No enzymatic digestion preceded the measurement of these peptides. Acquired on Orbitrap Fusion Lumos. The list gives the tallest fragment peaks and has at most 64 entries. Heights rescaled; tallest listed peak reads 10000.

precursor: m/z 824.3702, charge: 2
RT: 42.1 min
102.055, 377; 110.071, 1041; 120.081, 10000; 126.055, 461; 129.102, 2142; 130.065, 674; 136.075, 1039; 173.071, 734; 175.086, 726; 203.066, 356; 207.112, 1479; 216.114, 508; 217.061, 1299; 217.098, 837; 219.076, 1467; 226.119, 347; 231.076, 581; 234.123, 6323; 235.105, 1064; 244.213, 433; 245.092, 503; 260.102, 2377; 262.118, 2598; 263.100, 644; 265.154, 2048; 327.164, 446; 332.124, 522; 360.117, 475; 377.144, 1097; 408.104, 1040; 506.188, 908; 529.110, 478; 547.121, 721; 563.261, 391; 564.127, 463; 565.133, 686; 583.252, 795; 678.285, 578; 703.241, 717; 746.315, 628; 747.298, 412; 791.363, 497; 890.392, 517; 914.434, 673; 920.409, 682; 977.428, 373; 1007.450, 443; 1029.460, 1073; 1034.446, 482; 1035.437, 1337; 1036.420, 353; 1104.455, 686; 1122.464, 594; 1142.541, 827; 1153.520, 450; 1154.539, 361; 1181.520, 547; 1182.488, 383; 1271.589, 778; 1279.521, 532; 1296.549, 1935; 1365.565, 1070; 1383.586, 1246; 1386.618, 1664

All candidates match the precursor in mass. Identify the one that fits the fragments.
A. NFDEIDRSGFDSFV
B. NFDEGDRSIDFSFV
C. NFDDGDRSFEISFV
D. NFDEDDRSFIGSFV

Answer: A
Counting the matched b and y ions gives 15 for A, 10 for B, 7 for C and 9 for D.

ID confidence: 0.99
Peak identities:
102.055,imm. E
120.081,imm. F
203.066,DS internal
207.112,SF-CO internal
217.098,SF-H2O internal
234.123,a2
235.105,SF internal
245.092,b2-NH3
262.118,b2
263.100,FD internal
265.154,y2
360.117,b3-NH3
377.144,b3
506.188,b4
563.261,y10-NH3^2+
890.392,b7
914.434,y8
977.428,b8
1029.460,y9
1034.446,b9
1142.541,y10
1153.520,a10
1181.520,b10
1271.589,y11
1279.521,b11-NH3
1296.549,b11
1365.565,b12-H2O
1383.586,b12
1386.618,y12